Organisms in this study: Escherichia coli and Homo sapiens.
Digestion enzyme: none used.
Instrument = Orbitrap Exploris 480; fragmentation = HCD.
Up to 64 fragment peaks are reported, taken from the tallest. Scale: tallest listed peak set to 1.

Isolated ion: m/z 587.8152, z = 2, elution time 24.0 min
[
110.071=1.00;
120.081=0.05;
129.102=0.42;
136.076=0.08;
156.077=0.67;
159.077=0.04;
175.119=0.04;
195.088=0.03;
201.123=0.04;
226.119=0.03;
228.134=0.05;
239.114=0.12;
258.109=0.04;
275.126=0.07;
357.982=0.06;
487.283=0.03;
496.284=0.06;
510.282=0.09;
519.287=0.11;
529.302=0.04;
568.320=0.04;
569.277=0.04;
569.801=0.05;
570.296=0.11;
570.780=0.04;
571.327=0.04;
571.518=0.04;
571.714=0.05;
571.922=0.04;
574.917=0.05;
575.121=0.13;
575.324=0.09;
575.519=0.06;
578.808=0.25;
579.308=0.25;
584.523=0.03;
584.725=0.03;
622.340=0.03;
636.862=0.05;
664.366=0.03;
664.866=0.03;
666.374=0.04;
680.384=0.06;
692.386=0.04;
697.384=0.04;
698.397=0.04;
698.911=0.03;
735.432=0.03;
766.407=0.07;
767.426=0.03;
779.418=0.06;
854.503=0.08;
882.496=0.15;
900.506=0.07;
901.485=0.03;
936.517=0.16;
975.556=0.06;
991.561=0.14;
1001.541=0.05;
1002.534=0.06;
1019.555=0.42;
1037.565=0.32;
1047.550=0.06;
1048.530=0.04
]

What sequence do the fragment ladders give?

The precursor has m/z 587.8152 and charge 2+, which gives a neutral mass of 1173.616 Da.

y series, read from the C-terminus, starting from water plus a proton (19.018):
y1 156.077: +137.059 = H
y(n) 936.517: +780.440 = an unresolved gap
y(n) 1037.565: +101.048 = T
Interval from the last y ion to the full peptide (MH+): 137.06 = H

b fragments, read from the N-terminus, starting with one proton (1.007):
b2 239.114: +238.107 = maybe H + T; order not shown
b(n) 622.340: +383.226 = an unresolved gap
b(n) 735.432: +113.092 = L/I
b(n) 882.496: +147.064 = F
b(n) 1019.555: +137.059 = H
How far from the last b ion to MH+ minus water? 137.06 = H

Combined: HT(383.226 Da)LFHH. These steps give only the mass of each gap. L = Leu or Ile.

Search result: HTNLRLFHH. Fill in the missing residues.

- NLR: calculated 383.228, observed 383.226
Whole peptide: calculated 1173.616 Da, measured 1173.616.

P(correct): 99%
Assignments:
110.071: immonium H
120.081: immonium F
156.077: y1
228.134: int. NL
239.114: b2
275.126: y2-H2O
510.282: b8²⁺
519.287: y8²⁺
578.808: parent-H2O²⁺
579.308: parent-NH3²⁺
622.340: b5
735.432: b6
854.503: a7
882.496: b7
936.517: y7
991.561: a8
1001.541: b8-H2O
1002.534: b8-NH3
1019.555: b8
1037.565: y8